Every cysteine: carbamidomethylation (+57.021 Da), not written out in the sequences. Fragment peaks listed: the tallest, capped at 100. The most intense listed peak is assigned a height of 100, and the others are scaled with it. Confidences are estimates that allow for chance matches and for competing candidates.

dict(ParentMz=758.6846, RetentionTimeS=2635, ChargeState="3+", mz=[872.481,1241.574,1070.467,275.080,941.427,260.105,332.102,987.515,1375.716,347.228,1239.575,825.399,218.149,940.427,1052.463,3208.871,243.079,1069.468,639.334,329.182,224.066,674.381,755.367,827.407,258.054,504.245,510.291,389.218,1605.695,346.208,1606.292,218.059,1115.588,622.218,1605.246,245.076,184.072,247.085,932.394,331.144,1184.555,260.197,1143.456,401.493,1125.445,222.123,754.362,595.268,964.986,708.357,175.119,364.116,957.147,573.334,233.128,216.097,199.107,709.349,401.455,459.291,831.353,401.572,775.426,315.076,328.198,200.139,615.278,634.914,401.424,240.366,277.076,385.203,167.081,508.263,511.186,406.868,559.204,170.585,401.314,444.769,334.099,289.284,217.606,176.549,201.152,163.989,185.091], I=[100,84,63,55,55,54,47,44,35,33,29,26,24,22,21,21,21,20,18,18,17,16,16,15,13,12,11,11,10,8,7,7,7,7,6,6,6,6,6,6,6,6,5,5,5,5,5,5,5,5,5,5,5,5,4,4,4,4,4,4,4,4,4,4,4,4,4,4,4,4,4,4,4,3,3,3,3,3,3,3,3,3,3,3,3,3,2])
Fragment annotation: {"200.139": "y_2-18", "218.149": "y_2", "243.079": "b_2-17", "260.105": "b_2", "328.198": "y_3-18", "329.182": "y_3-17", "346.208": "y_3", "364.116": "int TM(ox)D", "389.218": "int PYK", "459.291": "y_4", "504.245": "int PYKD", "511.186": "int FTM(ox)D", "573.334": "y_5", "674.381": "y_6", "775.426": "y_7", "872.481": "y_8", "987.515": "y_9", "1375.716": "y_12"}
Suggested sequence: MQFTM(ox)DEPYKDPTTNIQAK
Probability: 99%
Mods: oxidation on M5
Chemical formula: C98H152N24O34S2
Share of listed intensity explained: 32%
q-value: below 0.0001
Precursor neutral mass: 2273.032 Da
Probably mixed in: NCGLEDADEYSIK [z=2] - y_2 260.197, b_2 275.080, b_3 332.102, y_3 347.228, y_4 510.291, y_5 639.334, y_6 754.362, y_7 825.399, y_8 940.427, y_9 1069.468, y_11 1239.575

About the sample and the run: Taxon: Schistosoma mansoni. Sample conditions: material: esophageal fragment of adult worm; time: adult, 45 days after mouse infection. Protein digestion was performed with trypsin. The instrument in this experiment was Q Exactive HF.